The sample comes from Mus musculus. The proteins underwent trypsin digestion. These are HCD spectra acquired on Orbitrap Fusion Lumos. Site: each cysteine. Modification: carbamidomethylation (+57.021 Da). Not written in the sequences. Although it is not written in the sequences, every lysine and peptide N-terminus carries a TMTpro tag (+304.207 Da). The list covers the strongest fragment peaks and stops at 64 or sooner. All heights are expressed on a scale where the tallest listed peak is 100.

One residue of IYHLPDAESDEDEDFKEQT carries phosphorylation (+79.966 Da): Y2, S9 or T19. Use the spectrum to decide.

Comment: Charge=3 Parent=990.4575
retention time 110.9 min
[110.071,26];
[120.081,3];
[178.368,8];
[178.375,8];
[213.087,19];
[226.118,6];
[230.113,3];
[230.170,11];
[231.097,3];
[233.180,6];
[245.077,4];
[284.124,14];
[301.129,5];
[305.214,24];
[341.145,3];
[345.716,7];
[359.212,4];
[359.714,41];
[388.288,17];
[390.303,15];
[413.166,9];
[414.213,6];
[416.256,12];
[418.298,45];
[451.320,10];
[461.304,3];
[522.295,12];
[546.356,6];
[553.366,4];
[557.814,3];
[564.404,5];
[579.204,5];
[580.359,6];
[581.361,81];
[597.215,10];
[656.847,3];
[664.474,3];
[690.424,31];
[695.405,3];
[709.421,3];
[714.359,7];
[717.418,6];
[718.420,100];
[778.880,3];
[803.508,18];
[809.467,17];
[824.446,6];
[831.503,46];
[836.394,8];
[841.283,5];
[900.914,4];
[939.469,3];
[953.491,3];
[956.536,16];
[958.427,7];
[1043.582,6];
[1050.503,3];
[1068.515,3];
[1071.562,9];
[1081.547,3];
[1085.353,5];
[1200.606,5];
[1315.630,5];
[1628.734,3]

The modification must be on S9, not on Y2, to fit b2 at 581.361, b3 at 718.420 and b4 at 831.503. Take y4 at 809.467, y5 at 956.536 and y6 at 1071.562: this evidence fits S9 and not T19. The site is S9: IYHLPDAES[Phospho]DEDEDFKEQT.

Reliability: confident
Annotated peaks: 110.071 is immonium H; 120.081 is immonium F; 213.087 is int(PD); 230.113 is y2-H2O; 231.097 is y2-NH3; 245.077 is int(DE); 284.124 is int(PDA); 301.129 is int(YH); 305.214 is tag ion; 359.714 is b3++; 390.303 is a1; 413.166 is int(PDAE); 414.213 is int(YHL); 416.256 is b4++; 418.298 is b1; 522.295 is b6++; 553.366 is a2; 557.814 is b7++; 581.361 is b2; 656.847 is b9-H3PO4++; 690.424 is a3; 695.405 is int(DFK); 709.421 is int(FKE); 714.359 is b10-H3PO4++; 718.420 is b3; 778.880 is b11-H3PO4++; 803.508 is a4; 809.467 is y4; 824.446 is int(EDFK); 831.503 is b4; 836.394 is b12-H3PO4++; 900.914 is b13-H3PO4++; 956.536 is y5; 958.427 is b14-H3PO4++; 1043.582 is b6; 1071.562 is y6; 1200.606 is y7; 1315.630 is y8; 1628.734 is y11-H3PO4